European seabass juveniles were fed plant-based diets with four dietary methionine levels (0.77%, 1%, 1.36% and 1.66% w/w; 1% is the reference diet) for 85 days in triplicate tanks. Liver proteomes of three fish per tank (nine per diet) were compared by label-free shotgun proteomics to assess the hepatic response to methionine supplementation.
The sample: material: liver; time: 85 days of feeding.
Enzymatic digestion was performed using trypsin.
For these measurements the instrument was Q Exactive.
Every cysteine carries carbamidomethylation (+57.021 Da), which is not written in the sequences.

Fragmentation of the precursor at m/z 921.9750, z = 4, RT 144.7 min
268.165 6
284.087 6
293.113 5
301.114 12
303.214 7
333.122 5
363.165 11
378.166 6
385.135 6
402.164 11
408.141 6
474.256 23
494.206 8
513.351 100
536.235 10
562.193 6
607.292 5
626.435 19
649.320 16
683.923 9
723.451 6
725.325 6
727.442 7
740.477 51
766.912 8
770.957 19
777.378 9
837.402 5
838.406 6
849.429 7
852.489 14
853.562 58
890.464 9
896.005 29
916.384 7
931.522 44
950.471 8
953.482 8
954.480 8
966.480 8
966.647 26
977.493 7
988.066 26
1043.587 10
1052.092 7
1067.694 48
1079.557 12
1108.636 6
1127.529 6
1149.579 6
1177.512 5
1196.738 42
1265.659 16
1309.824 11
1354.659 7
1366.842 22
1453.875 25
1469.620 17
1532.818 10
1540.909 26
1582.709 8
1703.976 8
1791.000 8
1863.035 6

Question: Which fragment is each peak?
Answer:
- y2, 303.214
- y4, 513.351
- y5, 626.435
- y6, 740.477
- y7, 853.562
- y8, 966.647
- y9, 1067.694
- y10, 1196.738
- y11, 1309.824
- y12, 1366.842
- y12^2+, 683.923
- y13, 1453.875
- y13^2+, 727.442
- y14, 1540.909
- y14^2+, 770.957
- y15, 1703.976
- y15^2+, 852.489
- y16, 1791.000
- y16^2+, 896.005
- y17^2+, 931.522
- y18^2+, 988.066
- y19^2+, 1052.092
- y20^2+, 1108.636
- b3, 301.114
- b4, 402.164
- b5, 562.193
- b11, 1177.512
- b13, 1469.620
- b14, 1582.709
- y6-17, 723.451
- y19-17^2+, 1043.587
- b3-17, 284.087
- b4-17, 385.135
- b9-18, 916.384
- internal YE, 293.113
- internal TCA, 333.122
- internal DYE, 408.141
- internal KDYE, 536.235

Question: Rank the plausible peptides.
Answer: {"NADTCATSIKDYELQLASYSSGLETLLNIPIKR": "99%"}

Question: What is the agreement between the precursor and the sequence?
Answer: The m/z calculates to 921.9752, so the error is -0.2 ppm.

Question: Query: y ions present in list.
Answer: y2, y4, y5, y6, y7, y8, y9, y10, y11, y12, y13, y14, y15, y16, y17, y18, y19 and y20.

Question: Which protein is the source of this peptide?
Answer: Desmoplakin a (LOC127373778, A0A8C4HWH1), residues 959 to 991.